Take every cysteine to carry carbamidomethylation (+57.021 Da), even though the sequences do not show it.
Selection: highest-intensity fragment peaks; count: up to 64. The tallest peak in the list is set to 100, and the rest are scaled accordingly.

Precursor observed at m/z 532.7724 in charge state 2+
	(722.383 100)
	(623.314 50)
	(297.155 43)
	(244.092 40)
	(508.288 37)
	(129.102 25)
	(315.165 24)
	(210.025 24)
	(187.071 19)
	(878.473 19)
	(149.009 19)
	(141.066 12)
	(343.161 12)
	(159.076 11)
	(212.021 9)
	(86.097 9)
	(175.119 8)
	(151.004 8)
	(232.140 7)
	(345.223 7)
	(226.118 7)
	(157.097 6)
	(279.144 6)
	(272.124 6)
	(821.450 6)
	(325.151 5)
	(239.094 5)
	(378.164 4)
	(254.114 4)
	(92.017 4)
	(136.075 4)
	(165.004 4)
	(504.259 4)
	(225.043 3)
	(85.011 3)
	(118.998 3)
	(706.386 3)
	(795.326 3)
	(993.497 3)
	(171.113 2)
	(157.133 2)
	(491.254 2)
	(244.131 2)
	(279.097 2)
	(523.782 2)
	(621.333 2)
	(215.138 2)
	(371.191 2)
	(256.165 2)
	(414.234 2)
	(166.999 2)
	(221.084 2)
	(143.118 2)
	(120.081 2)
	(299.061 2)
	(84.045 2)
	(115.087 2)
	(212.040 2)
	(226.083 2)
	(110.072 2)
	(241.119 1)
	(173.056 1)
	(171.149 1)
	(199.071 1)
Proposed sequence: ADGVVDYLGR
Probability: 99%
Alternatives: none
Mods: none | Precursor error: +0.4 ppm | Measured neutral mass: 1063.530 Da
Fragment ions: imm(L/I) 86.10; int. GV-CO 129.10; imm(Y) 136.08; int. LG-CO 143.12; int. GV 157.10; a2 159.08; int. LG 171.11; int. DG 173.06; y1 175.12; b2 187.07; b3-H2O 226.08; y2 232.14; b3 244.09; int. GVV 256.17; int. DGV 272.12; int. DY 279.10; a4 315.17; b4-H2O 325.15; b4 343.16; y3 345.22; int. DGVV 371.19; int. VDY 378.16; y4 508.29; y5 623.31; y6 722.38; y7 821.45; y8 878.47; y9 993.50

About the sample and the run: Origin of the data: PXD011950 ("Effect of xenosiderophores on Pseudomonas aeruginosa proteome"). The sample is from Pseudomonas aeruginosa PAO1. enzyme=trypsin. Tandem mass spectra were obtained on Q Exactive.